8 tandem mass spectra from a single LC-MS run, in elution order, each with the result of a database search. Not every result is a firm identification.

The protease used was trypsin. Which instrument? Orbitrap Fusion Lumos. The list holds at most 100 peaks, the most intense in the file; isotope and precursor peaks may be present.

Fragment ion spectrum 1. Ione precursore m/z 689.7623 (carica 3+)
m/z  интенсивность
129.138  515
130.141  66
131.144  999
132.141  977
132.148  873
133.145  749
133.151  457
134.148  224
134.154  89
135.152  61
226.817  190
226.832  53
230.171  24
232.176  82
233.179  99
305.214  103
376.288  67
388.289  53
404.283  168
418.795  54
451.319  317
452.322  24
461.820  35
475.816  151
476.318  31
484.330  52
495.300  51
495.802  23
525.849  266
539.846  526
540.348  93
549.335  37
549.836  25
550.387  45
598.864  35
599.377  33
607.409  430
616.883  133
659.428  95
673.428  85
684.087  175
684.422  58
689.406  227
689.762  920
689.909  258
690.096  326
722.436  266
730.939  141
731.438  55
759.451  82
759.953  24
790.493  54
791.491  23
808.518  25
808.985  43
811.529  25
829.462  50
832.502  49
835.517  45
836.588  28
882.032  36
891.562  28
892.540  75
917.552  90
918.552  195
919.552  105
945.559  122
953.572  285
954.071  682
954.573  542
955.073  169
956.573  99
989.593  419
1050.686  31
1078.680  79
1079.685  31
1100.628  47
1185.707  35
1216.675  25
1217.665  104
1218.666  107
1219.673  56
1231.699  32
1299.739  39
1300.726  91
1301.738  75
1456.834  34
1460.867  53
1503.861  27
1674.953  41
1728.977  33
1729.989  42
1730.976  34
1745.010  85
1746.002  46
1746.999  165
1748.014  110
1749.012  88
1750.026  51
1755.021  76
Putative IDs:
1. [TMTpro]-VK[TMTpro]NQPGIN[Deamidated]GVK[TMTpro]	0.99
Fragment matches: 129.14 reporter | 130.14 reporter | 131.14 reporter | 132.14 reporter | 132.15 reporter | 133.15 reporter | 133.15 reporter | 134.15 reporter | 134.15 reporter | 135.15 reporter | 305.21 whole tag | 376.29 a1 | 404.28 b1 | 418.80 b2++ | 451.32 y1 | 452.32 y1 M+1 | 475.82 b3++ | 476.32 b3++ M+1 | 495.30 y7++ | 495.80 y7++ M+1 | 539.85 b4++ | 540.35 b4++ M+1 | 550.39 y2 | 607.41 y3 | 616.88 b6++ | 673.43 b7++ | 684.09 prec-NH3+++ | 684.42 prec-NH3+++ M+1 | 689.76 prec+++ | 690.10 prec+++ M+1 | 722.44 y4 | 730.94 b8++ | 731.44 b8++ M+1 | 759.45 b9++ | 759.95 b9++ M+1 | 808.99 b10++ | 832.50 y10++ | 835.52 y5 | 836.59 b2 | 892.54 y6 | 989.59 y7 | 1050.69 a4 | 1078.68 b4 | 1079.69 b4 M+1 | 1100.63 y8-NH3 | 1231.70 y9 | 1460.87 b8

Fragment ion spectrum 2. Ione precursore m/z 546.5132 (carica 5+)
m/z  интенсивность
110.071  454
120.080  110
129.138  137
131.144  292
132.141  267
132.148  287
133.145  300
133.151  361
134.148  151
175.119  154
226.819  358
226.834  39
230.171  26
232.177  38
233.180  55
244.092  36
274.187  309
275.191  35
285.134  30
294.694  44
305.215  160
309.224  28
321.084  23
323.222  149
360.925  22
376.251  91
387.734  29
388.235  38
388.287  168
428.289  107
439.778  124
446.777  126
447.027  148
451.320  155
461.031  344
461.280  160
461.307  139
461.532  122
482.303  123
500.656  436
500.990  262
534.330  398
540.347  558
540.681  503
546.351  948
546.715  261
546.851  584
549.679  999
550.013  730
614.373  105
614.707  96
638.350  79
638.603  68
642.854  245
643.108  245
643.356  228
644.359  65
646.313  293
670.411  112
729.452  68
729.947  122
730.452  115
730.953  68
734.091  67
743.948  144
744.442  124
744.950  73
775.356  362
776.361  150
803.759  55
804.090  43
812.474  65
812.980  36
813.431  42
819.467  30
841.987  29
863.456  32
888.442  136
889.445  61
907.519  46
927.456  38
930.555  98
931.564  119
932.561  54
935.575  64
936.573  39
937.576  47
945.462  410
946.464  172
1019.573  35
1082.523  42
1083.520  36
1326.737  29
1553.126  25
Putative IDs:
1. [TMTpro]-ALRPLPDK[TMTpro]FHGLQ[Deamidated]DQEVR	0.98
Fragment matches: 110.07 imm H | 120.08 imm F | 129.14 reporter | 131.14 reporter | 132.14 reporter | 132.15 reporter | 133.15 reporter | 133.15 reporter | 134.15 reporter | 175.12 y1 | 244.09 internal DQ | 274.19 y2 | 275.19 y2 M+1 | 285.13 internal FH | 305.22 whole tag | 323.22 b3++ | 376.25 b1 | 428.29 b5++ | 500.66 b8+++ | 500.99 b8+++ M+1 | 534.33 b7++ | 549.68 b9+++ | 550.01 b9+++ M+1 | 614.37 b11+++ | 614.71 b11+++ M+1 | 646.31 y5 | 775.36 y6 | 776.36 y6 M+1 | 888.44 y7 | 889.45 y7 M+1 | 927.46 y8-H2O | 945.46 y8 | 946.46 y8 M+1 | 1082.52 y9 | 1083.52 y9 M+1

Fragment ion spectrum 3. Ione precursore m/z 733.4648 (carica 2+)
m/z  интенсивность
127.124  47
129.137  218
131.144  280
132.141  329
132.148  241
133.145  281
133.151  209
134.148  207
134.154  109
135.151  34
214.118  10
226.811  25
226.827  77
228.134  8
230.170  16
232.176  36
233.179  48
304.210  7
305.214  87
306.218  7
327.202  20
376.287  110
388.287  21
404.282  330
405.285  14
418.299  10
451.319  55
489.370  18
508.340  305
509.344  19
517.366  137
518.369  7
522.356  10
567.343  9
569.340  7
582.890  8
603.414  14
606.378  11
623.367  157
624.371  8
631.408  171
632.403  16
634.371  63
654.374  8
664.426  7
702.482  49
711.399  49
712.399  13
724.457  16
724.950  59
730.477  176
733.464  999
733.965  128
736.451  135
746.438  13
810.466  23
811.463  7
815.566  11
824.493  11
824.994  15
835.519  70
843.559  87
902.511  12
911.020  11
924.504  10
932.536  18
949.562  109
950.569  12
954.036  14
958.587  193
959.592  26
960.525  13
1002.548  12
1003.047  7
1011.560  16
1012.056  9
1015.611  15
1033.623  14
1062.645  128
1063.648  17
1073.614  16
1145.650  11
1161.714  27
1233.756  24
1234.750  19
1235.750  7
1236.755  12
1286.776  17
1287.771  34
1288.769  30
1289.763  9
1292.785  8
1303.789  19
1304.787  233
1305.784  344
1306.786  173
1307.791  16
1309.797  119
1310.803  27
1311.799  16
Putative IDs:
1. [TMTpro]-VINVIN[Deamidated]GK[TMTpro]	0.99
Fragment matches: 127.12 reporter | 129.14 reporter | 131.14 reporter | 132.14 reporter | 132.15 reporter | 133.15 reporter | 133.15 reporter | 134.15 reporter | 134.15 reporter | 135.15 reporter | 214.12 internal NV | 228.13 internal IN | 305.21 whole tag | 306.22 whole tag M+1 | 327.20 internal INV | 376.29 a1 | 404.28 b1 | 405.29 b1 M+1 | 451.32 y1 | 489.37 a2 | 508.34 y2 | 509.34 y2 M+1 | 517.37 b2 | 518.37 b2 M+1 | 603.41 a3 | 623.37 y3 | 624.37 y3 M+1 | 631.41 b3 | 702.48 a4 | 724.46 prec-H2O++ | 724.95 prec-NH3++ | 730.48 b4 | 733.46 prec++ | 733.97 prec++ M+1 | 736.45 y4 | 815.57 a5 | 835.52 y5 | 843.56 b5 | 932.54 y6-NH3 | 949.56 y6 | 950.57 y6 M+1 | 958.59 b6 | 959.59 b6 M+1 | 1015.61 b7 | 1062.65 y7 | 1063.65 y7 M+1

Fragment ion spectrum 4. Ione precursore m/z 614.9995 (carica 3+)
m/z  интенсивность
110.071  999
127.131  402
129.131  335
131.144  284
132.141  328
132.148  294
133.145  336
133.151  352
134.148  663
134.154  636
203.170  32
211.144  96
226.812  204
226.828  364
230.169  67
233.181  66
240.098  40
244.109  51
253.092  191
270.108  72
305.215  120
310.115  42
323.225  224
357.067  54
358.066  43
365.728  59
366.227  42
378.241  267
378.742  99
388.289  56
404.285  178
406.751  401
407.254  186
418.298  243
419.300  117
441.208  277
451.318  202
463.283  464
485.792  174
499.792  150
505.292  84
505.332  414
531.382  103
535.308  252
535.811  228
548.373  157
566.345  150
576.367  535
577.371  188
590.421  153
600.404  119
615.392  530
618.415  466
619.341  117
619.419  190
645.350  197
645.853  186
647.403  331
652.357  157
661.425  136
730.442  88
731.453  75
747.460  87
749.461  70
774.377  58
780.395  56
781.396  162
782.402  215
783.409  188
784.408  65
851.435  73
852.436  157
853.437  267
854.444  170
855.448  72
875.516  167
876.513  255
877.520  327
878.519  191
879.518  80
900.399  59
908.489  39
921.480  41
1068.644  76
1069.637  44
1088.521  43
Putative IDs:
1. [TMTpro]-VTIHGWAYGIHDGL	0.99
Fragment matches: 110.07 imm H | 127.13 reporter | 129.13 reporter | 131.14 reporter | 132.14 reporter | 132.15 reporter | 133.15 reporter | 133.15 reporter | 134.15 reporter | 134.15 reporter | 305.22 whole tag | 310.12 internal HDG | 378.24 b4++ | 378.74 b4++ M+1 | 404.29 b1 | 406.75 b5++ | 407.25 b5++ M+1 | 441.21 y4 | 499.79 b6++ | 505.33 b2 | 535.31 b7++ | 535.81 b7++ M+1 | 590.42 a3 | 600.40 b3-H2O | 618.42 b3 | 619.42 b3 M+1 | 645.35 b9++ | 645.85 b9++ M+1 | 774.38 y7 | 1088.52 y10

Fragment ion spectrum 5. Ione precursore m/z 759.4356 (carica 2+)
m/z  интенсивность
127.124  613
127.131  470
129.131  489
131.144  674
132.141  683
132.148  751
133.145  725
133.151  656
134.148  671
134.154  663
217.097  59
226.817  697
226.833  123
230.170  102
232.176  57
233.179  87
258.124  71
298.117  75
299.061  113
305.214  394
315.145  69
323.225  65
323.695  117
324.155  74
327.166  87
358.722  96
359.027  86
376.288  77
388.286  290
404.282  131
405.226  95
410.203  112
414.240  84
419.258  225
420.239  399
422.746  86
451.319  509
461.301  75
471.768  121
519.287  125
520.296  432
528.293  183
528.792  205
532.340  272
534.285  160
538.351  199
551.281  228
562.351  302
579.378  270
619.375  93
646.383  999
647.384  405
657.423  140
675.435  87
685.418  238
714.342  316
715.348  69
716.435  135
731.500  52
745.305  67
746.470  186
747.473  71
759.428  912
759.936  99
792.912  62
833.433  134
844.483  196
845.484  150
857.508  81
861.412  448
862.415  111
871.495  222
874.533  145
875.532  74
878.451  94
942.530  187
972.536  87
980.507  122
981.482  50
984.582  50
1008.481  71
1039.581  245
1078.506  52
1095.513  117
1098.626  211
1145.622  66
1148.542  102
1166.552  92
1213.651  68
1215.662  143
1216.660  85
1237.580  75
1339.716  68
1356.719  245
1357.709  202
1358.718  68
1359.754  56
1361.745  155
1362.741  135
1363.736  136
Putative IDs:
1. [TMTpro]-N[Deamidated]NIWFSK[TMTpro]	0.95
Fragment matches: 127.12 reporter | 127.13 reporter | 129.13 reporter | 131.14 reporter | 132.14 reporter | 132.15 reporter | 133.15 reporter | 133.15 reporter | 134.15 reporter | 134.15 reporter | 305.21 whole tag | 420.24 b1 | 451.32 y1 | 534.29 b2 | 538.35 y2 | 619.38 a3 | 685.42 y3 | 759.43 prec++ | 759.94 prec++ M+1 | 833.43 b4 | 871.50 y4 | 980.51 b5 | 984.58 y5 | 1098.63 y6

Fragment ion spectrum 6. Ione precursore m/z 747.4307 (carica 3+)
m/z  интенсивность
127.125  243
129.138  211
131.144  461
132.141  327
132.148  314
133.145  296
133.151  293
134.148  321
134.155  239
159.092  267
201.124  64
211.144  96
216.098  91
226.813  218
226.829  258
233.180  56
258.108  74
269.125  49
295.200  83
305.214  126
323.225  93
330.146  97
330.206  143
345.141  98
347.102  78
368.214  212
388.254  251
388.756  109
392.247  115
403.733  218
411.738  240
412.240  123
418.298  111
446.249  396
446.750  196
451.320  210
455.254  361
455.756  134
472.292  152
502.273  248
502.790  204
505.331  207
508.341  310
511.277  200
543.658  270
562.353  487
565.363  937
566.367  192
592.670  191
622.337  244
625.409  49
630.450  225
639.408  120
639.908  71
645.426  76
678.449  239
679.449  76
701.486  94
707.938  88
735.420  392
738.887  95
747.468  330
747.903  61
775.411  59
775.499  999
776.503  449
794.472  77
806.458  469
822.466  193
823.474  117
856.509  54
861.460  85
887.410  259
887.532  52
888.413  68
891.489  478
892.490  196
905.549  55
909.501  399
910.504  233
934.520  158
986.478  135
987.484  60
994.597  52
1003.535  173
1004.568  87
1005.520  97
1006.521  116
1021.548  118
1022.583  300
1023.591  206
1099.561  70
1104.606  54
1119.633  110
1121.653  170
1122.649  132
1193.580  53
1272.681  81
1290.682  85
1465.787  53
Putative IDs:
1. [TMTpro]-SIGPYSLVSQQ[Deamidated]PLGGK[TMTpro]	0.80
2. [TMTpro]-SIGPYSLVSQ[Deamidated]QPLGGK[TMTpro]	0.20
Positional isomers that this scan does not fully resolve.
Fragment matches (first sequence): 127.13 reporter | 129.14 reporter | 131.14 reporter | 132.14 reporter | 132.15 reporter | 133.15 reporter | 133.15 reporter | 134.15 reporter | 134.16 reporter | 305.21 whole tag | 345.14 internal SQQ[Deamidated] | 388.25 y5++ | 388.76 y5++ M+1 | 392.25 b1 | 451.32 y1 | 505.33 b2 | 508.34 y2 | 562.35 b3 | 565.36 y3 | 566.37 y3 M+1 | 678.45 y4 | 679.45 y4 M+1 | 775.50 y5 | 776.50 y5 M+1 | 794.47 a5 | 822.47 b5 | 823.47 b5 M+1 | 891.49 b6-H2O | 892.49 b6-H2O M+1 | 909.50 b6 | 910.50 b6 M+1 | 1004.57 b7-H2O | 1022.58 b7 | 1023.59 b7 M+1 | 1119.63 y8 | 1121.65 b8 | 1122.65 b8 M+1 | 1465.79 b11

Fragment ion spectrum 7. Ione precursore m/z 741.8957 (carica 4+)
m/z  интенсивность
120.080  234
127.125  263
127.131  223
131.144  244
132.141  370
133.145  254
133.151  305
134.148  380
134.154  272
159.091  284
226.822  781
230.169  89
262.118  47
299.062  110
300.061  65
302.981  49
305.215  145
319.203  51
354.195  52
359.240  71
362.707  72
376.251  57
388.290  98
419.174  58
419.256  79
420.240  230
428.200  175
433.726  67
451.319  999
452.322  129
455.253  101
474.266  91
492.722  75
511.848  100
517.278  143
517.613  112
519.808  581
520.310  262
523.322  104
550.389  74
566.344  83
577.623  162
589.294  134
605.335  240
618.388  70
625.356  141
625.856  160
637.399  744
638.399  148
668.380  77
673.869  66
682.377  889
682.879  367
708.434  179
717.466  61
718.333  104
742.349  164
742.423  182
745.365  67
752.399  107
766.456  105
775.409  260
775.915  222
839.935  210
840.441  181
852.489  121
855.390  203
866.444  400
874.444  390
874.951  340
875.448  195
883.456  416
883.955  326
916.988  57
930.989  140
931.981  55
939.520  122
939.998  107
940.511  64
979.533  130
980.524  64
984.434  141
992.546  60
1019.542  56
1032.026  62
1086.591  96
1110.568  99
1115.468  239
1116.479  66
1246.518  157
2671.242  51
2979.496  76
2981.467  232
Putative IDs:
1. [TMTpro]-N[Deamidated]GK[TMTpro]EPNNWESIFSGSAWK[TMTpro]	0.95
Fragment matches: 120.08 imm F | 127.13 reporter | 127.13 reporter | 131.14 reporter | 132.14 reporter | 133.15 reporter | 133.15 reporter | 134.15 reporter | 134.15 reporter | 159.09 imm W | 305.22 whole tag | 319.20 y2++ | 420.24 b1 | 451.32 y1 | 452.32 y1 M+1 | 519.81 b4++ | 520.31 b4++ M+1 | 625.36 b6++ | 625.86 b6++ M+1 | 637.40 y2 | 638.40 y2 M+1 | 673.87 b7-NH3++ | 682.38 b7++ | 682.88 b7++ M+1 | 708.43 y3 | 775.41 b8++ | 775.92 b8++ M+1 | 839.94 b9++ | 840.44 b9++ M+1 | 852.49 y5 | 874.44 b10-H2O++ | 874.95 b10-H2O++ M+1 | 875.45 b10-H2O++ M+2 | 883.46 b10++ | 883.96 b10++ M+1 | 930.99 b11-H2O++ | 939.52 y6 | 940.00 b11++ | 1086.59 y7

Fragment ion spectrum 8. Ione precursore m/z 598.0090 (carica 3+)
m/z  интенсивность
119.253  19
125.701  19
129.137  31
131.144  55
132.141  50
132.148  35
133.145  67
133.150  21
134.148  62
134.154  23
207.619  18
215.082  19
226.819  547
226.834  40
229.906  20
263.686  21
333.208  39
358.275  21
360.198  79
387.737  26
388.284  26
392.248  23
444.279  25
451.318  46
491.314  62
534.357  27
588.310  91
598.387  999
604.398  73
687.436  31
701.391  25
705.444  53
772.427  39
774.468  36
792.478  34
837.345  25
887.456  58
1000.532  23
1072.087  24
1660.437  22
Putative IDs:
1. [TMTpro]-SVLTSLDAILN[Deamidated]GQR	0.98
Fragment matches: 129.14 reporter | 131.14 reporter | 132.14 reporter | 132.15 reporter | 133.15 reporter | 133.15 reporter | 134.15 reporter | 134.15 reporter | 360.20 y3 | 392.25 b1 | 491.31 b2 | 588.31 y5 | 604.40 b3 | 687.44 b4-H2O | 701.39 y6 | 705.44 b4 | 772.43 y7 | 774.47 b5-H2O | 792.48 b5 | 887.46 y8 | 1000.53 y9